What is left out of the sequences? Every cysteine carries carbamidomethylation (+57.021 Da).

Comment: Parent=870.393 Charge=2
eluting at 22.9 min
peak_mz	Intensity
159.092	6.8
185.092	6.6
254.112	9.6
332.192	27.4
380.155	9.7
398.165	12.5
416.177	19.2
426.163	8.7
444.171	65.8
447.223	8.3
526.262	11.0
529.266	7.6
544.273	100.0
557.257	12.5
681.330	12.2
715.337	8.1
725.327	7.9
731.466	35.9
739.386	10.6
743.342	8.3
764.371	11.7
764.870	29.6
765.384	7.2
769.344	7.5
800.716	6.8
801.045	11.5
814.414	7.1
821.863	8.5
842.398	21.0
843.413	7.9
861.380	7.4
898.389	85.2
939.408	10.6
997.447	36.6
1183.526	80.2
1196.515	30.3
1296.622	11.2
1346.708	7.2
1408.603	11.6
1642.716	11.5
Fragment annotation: 332.192 y3 +GQK; 447.223 y4 +N(+0.98); 544.273 y5 +P; 681.330 y6 +H; 898.389 y8 +GC; 997.447 y9 +V; 1183.526 y10 +W; 1296.622 y11 +I; 1642.716 y15; 821.863 y15^2+; 185.092 b2 +PS; 444.171 b5 +SGD; 557.257 b6 +I; 743.342 b7 +W; 842.398 b8 +V; 1196.515 b11 +GCH; 1408.603 b13 +PN(+0.98); 769.344 y14-18^2+; 254.112 b3-18; 426.163 b5-18; 725.327 b7-18; 416.177 a5; 529.266 a6; 715.337 a7; 814.414 a8; 861.380 prec-18^2+; 398.165 internal PN(+0.98)GQ; 159.092 Imm-W
Putative peptide: PSSGDIWVGCHPN(+0.98)GQK
Posterior probability: 99%
From protein: Serum paraoxonase/arylesterase 2 (PON2, Q15165) | Position in protein: 274-289 | Species: Homo sapiens | Observed mass: 1738.771 Da | Residues the ladder does not order: S3-D5, G9-C10, G14-K16

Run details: organism=Homo sapiens. Sample conditions: run type: fraction series; strain: MHCC97H; material: cells; health: hepatocellular carcinoma; method: Q Exactive, data-dependent LC-MS/MS; fraction: fraction 11. Precursors were fragmented using HCD.